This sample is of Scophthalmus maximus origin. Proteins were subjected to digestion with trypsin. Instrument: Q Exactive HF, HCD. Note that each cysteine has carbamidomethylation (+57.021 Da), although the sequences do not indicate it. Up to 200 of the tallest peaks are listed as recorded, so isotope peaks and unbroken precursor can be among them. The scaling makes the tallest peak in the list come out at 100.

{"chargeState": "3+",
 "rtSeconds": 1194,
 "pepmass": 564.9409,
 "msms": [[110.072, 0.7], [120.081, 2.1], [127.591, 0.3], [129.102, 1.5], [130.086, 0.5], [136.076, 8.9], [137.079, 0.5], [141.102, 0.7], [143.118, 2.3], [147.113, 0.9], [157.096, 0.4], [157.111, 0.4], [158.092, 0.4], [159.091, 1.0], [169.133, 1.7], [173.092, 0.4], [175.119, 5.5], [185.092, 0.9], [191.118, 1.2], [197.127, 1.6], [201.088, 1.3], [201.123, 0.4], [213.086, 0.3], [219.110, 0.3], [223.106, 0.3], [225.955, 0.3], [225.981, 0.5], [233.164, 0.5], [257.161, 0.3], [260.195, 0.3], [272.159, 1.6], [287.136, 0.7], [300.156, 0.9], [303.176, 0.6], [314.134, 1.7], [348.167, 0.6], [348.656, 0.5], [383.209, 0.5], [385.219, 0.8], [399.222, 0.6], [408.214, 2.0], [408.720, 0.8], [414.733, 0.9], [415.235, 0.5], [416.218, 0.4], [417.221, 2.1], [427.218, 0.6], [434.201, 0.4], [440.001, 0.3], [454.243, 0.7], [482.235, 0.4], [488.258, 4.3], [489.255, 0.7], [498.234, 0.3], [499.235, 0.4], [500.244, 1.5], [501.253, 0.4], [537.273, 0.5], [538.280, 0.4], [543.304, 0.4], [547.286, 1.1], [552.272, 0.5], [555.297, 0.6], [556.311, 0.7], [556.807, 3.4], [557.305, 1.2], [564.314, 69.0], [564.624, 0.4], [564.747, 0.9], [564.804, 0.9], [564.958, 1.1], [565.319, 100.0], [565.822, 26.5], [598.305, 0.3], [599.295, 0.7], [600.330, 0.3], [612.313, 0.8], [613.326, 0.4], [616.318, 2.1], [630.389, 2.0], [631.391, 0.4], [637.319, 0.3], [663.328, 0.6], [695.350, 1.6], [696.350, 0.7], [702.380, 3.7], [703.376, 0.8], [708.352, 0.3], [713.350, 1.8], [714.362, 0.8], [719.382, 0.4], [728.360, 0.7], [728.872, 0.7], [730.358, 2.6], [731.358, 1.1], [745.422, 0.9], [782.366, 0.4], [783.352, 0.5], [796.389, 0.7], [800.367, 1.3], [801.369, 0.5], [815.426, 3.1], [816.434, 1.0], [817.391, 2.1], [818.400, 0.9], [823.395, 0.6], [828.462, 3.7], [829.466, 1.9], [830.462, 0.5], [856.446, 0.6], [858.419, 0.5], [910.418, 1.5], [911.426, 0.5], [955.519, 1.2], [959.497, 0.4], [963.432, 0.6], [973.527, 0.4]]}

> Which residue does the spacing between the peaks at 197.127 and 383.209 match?
They sit 186.082 apart, and that matches tryptophan (W) (residue mass 186.079).

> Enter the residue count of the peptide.
Peptide length = 15 residues.

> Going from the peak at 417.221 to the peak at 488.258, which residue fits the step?
The gap equals 71.037 and corresponds to alanine (A), which has a residue mass of 71.037.

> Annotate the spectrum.
mz,ion
175.119,y1 +R
303.176,y2 +Q
417.221,y3 +N
488.258,y4 +A
616.318,y5 +Q
730.358,y6 +N
817.391,y7 +S
197.127,b2 +PV
383.209,b3 +W
454.243,b4 +A
555.297,b5 +T
612.313,b6 +G
713.350,b7 +T
158.092,y1-NH3
599.295,y5-NH3
800.367,y7-NH3
963.432,y8-NH3
537.273,b5-H2O
695.350,b7-H2O
858.419,b8-H2O
169.133,a2
173.092,int(AT)
136.076,immonium Y
159.091,immonium W
137.079,immonium Y isotope
696.350,b7-H2O isotope
731.358,y6 isotope
801.369,y7-NH3 isotope
818.400,y7 isotope

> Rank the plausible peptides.
PVWATGTYSNQANQR
ID confidence: confident, 99%

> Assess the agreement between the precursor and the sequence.
Theoretical m/z 564.9411; mass error -0.4 ppm.

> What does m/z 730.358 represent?
m/z 730.358: y6, the last 6 residues (NQANQR), charge 1+.

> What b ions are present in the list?
b2, b3, b4, b5, b6 and b7.